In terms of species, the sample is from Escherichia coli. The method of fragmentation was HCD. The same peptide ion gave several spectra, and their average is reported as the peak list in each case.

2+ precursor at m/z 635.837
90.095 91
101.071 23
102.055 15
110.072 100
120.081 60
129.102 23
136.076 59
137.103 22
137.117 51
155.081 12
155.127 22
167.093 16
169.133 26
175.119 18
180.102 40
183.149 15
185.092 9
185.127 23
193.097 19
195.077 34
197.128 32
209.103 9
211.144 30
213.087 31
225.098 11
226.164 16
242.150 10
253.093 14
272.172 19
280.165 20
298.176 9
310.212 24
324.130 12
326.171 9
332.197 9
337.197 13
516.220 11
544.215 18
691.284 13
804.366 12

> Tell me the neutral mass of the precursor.
Neutral mass: 1269.659 Da; formula: (m/z − 1.00728) × 2.

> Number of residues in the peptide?
11 amino acid residues.

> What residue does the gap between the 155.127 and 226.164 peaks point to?
The peaks are 71.037 apart, matching alanine (A) with residue mass 71.037.

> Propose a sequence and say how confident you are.
GYDHAFLLQAK[+8.0142]
Match probability: 0.99

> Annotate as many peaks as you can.
155.127 y1, 226.164 y2, 544.215 b5, 691.284 b6, 804.366 b7, 137.117 y1-H2O, 337.197 y3-NH3, 193.097 a2, 516.220 a5, 324.130 internal DHA, 332.197 internal AFL, 101.071 imm Q, 110.072 imm H, 120.081 imm F, 136.076 imm Y

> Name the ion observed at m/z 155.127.
The ion at m/z 155.127 is y1, corresponding to the last residue (K), charge 1+.